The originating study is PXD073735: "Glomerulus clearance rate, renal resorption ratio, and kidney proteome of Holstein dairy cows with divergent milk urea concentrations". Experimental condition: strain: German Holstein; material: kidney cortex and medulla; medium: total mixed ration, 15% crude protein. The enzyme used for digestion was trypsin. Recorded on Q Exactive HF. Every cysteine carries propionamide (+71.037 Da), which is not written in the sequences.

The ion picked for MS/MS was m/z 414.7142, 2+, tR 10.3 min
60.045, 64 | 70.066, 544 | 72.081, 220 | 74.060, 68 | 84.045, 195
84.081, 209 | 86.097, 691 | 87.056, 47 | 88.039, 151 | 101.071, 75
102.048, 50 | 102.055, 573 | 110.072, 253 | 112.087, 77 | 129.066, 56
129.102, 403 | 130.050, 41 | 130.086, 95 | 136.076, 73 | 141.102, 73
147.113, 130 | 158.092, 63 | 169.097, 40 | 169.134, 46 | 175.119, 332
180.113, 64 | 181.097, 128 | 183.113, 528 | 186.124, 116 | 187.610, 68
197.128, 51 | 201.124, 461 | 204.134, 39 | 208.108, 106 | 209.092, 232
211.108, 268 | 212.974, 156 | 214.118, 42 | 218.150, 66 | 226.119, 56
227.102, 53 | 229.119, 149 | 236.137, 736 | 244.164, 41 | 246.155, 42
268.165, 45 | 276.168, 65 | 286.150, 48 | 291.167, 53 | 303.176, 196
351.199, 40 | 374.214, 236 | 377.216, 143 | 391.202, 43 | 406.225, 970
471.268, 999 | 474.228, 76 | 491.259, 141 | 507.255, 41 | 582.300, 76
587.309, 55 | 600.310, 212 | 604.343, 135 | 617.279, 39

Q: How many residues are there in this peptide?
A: 8 amino acid residues.

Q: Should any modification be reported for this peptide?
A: Nope.

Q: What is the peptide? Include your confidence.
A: EVEPAGAR (confidence 99%)

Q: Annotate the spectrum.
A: 70.066 = imm. P, 72.081 = imm. V, 84.045 = imm. E-H2O, 101.071 = int AG-CO, 102.055 = a1, 112.087 = imm. R-NH3, 129.066 = int AG, 141.102 = int PA-CO, 158.092 = y1-NH3, 169.097 = int PA, 175.119 = y1, 187.610 = y4++, 201.124 = a2, 209.092 = int EP-H2O, 211.108 = b2-H2O, 226.119 = int PAG, 227.102 = int EP, 229.119 = b2, 236.137 = y5++, 246.155 = y2, 286.150 = y3-NH3, 303.176 = y3, 374.214 = y4, 471.268 = y5, 582.300 = y6-H2O, 600.310 = y6

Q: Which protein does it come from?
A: Ubiquitin carboxyl-terminal hydrolase 39 (USP39, A6QQX8), residues 53 to 60.

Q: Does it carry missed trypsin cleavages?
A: No.

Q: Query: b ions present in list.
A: b2.